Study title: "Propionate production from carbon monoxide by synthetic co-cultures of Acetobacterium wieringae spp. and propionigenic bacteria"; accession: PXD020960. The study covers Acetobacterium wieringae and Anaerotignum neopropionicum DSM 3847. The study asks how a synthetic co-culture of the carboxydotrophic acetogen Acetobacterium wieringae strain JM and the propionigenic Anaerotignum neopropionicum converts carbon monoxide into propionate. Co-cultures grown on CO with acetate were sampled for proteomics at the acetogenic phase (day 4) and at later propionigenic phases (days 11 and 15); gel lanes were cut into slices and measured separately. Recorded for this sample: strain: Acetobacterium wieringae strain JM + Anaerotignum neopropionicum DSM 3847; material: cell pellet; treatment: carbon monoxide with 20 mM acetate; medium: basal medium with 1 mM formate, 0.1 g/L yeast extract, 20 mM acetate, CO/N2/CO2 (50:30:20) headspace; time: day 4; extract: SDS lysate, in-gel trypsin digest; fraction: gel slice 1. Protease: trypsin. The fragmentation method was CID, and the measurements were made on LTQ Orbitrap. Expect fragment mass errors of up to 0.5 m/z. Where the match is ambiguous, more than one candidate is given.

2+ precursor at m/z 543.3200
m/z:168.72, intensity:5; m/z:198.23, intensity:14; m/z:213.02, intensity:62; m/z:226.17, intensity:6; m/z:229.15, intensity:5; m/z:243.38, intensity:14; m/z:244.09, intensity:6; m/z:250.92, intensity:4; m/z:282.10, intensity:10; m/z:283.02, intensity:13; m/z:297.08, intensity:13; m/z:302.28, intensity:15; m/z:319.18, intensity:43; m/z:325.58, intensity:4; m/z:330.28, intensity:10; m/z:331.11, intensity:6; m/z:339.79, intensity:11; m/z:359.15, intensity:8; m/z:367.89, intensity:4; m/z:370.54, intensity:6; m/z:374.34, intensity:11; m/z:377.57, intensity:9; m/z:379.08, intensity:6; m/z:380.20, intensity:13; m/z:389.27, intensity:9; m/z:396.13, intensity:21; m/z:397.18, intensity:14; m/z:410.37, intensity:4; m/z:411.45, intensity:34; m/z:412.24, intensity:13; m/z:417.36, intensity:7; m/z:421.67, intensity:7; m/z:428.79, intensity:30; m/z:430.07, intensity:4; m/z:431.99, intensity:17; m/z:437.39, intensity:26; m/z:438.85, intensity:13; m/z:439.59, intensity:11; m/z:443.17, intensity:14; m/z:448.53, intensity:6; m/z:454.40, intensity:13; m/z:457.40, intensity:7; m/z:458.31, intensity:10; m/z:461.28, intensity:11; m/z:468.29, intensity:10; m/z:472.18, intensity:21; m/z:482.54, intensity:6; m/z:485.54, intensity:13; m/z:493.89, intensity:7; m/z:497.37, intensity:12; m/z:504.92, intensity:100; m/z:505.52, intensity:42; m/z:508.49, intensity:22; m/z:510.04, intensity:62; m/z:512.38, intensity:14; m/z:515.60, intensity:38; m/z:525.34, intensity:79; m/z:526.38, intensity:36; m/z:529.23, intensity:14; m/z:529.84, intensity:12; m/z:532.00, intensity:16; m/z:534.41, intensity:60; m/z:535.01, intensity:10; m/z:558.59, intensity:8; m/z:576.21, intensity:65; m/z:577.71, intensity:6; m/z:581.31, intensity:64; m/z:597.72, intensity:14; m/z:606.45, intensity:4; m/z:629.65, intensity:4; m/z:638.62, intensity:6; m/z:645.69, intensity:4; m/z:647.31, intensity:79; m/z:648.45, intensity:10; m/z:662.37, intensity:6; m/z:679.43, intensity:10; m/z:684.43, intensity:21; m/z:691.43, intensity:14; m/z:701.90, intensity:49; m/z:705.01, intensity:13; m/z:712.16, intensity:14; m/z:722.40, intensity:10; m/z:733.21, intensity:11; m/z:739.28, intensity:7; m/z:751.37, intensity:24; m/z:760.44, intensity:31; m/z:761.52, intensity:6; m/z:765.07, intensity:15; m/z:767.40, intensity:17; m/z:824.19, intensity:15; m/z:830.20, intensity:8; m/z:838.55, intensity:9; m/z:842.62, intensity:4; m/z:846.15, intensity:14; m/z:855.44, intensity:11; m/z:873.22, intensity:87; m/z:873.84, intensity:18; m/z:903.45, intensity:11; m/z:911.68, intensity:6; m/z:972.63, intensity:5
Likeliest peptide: VIILAAGEGSR, 99%
Modifications: none; Monoisotopic mass: 1084.6241 Da; Share of listed intensity explained: 36%; Organism: Acetobacterium wieringae
Labelled peaks: 319.18 y3+; 504.92 y5+; 576.21 y6+; 647.31 y7+; 760.44 y8+; 873.22 y9+; 437.39 y9++; 493.89 y10++; 213.02 b2+; 581.31 b6+; 767.40 b8+; 430.07 y4-H2O+; 855.44 y9-H2O+; 534.41 precursor-H2O++; 648.45 y7+ iso1; 761.52 y8+ iso1